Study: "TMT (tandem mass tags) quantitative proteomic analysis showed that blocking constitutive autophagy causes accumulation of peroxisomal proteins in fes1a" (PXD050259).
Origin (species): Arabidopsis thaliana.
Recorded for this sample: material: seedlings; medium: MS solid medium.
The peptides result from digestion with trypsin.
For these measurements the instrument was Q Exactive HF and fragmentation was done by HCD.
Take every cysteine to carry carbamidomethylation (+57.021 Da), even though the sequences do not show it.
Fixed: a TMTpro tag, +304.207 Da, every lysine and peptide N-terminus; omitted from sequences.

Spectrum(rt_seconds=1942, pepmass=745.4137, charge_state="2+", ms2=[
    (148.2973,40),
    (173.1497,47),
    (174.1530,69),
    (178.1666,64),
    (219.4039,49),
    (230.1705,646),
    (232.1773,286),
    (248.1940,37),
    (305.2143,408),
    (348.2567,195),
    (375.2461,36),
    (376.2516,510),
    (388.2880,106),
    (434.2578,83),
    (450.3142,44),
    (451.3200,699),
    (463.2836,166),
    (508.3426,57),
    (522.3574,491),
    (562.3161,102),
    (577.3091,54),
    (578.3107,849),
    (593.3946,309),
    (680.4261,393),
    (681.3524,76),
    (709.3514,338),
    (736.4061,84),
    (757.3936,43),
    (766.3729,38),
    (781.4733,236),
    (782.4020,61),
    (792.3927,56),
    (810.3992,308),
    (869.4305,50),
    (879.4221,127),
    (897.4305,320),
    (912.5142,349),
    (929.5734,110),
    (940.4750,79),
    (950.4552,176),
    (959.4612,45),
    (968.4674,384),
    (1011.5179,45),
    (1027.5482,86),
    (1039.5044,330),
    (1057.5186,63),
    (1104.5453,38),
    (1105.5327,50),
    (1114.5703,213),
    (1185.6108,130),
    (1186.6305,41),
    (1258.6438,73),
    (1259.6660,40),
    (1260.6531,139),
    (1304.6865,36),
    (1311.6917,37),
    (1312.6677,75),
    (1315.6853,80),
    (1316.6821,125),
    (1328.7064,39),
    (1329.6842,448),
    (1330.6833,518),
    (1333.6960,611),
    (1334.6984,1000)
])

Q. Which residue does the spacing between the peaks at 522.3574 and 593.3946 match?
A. Between the peaks lies a gap of 71.0372, matching alanine (A), for which the residue mass is 71.0371.

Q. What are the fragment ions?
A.
451.32	y1 +K
522.36	y2 +A
593.39	y3 +A
680.43	y4 +S
781.47	y5 +T
912.51	y6 +M
1027.55	y7 +D
1114.57	y8 +S
376.25	b1 +A
463.28	b2 +S
578.31	b3 +D
709.35	b4 +M
810.40	b5 +T
897.43	b6 +S
968.47	b7 +A
1039.50	b8 +A
792.39	b5-H2O
879.42	b6-H2O
950.46	b7-H2O
348.26	a1
681.35	a4
782.40	a5
869.43	a6
940.48	a7
736.41	precursor-H2O^2+
305.21	whole tag

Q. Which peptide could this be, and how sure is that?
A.
- ASDMTSAAK - 99%

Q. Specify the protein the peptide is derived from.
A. Late embryogenesis abundant protein (LEA) family protein (At3g17520, F4J573), residues 211 to 219 (shared; other genes: 5).